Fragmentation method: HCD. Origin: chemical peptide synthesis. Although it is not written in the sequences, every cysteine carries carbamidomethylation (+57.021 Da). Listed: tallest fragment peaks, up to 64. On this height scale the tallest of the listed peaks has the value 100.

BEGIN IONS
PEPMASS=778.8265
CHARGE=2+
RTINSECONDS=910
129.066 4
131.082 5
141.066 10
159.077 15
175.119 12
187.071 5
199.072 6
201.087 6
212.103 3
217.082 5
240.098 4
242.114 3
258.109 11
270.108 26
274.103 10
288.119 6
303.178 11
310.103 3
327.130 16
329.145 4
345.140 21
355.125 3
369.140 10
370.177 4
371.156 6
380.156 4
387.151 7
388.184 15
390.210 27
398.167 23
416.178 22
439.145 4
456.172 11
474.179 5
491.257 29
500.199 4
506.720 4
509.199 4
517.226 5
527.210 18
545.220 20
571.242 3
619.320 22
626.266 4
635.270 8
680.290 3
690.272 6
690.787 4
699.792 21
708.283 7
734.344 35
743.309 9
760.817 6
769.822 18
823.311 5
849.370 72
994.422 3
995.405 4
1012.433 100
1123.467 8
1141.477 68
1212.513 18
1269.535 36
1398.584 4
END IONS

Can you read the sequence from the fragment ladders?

The precursor ion at m/z 778.8265 carries charge 2+, so its neutral mass is 1555.638 Da.

Series: y; read from: C-terminus; start: water plus a proton (19.018):
y1 175.119: +156.101 = R
y2 303.178: +128.059 = Q
y3 390.210: +87.032 = S
y4 491.257: +101.047 = T
y5 619.320: +128.063 = Q
y6 734.344: +115.024 = D
y7 849.370: +115.026 = D
y8 1012.433: +163.063 = Y
y9 1141.477: +129.044 = E
y10 1212.513: +71.036 = A
y11 1269.535: +57.022 = G
y12 1398.584: +129.049 = E
Last y ion to MH+: 158.06 = possibly A + S, or G + T

In the b series, reading runs from the N-terminus and begins at a proton (1.007):
b2 159.077: +158.070 = possibly A + S, or G + T
b3 288.119: +129.042 = E
b4 345.140: +57.021 = G
b5 416.178: +71.038 = A
b6 545.220: +129.042 = E
b7 708.283: +163.063 = Y
b8 823.311: +115.028 = D

Putting the steps together: [158.070 Da]EGAEYDDQTSQR. This is not a full sequence.

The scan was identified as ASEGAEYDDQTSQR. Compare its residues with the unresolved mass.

AS weighs 158.069, for the gap of 158.070.
Peptide mass: 1555.639 Da (calculated).

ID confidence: 0.99
Fragment ions:
  1012.433 y_8
  849.370 y_7
  1141.477 y_9
  1269.535 y_11
  734.344 y_6
  491.257 y_4
  390.210 y_3
  270.108 b_3-18
  398.167 b_5-18
  416.178 b_5
  619.320 y_5
  699.792 y_12(2+)
  345.140 b_4
  545.220 b_6
  769.822 precursor-18(2+)
  1212.513 y_10
  527.210 b_6-18
  327.130 b_4-18
  159.077 b_2
  388.184 a_5
  175.119 y_1
  258.109 internal-EGA
  303.178 y_2
  274.103 internal-SEG
  141.066 b_2-18
  743.309 y_13(2+)
  635.270 y_11(2+)
  1123.467 y_9-18
  708.283 b_7
  387.151 internal-EGAE
  201.087 internal-AE
  199.072 internal-SE-18
  288.119 b_3
  690.272 b_7-18
  131.082 a_2
  187.071 internal-EG
  517.226 a_6
  217.082 internal-SE
  823.311 b_8
  626.266 y_11-18(2+)
  506.720 y_8(2+)
  240.098 internal-EGA-18
  690.787 y_12-18(2+)
  995.405 y_8-17
  1398.584 y_12
  129.066 internal-GA
  994.422 y_8-18
  680.290 a_7
  571.242 y_9(2+)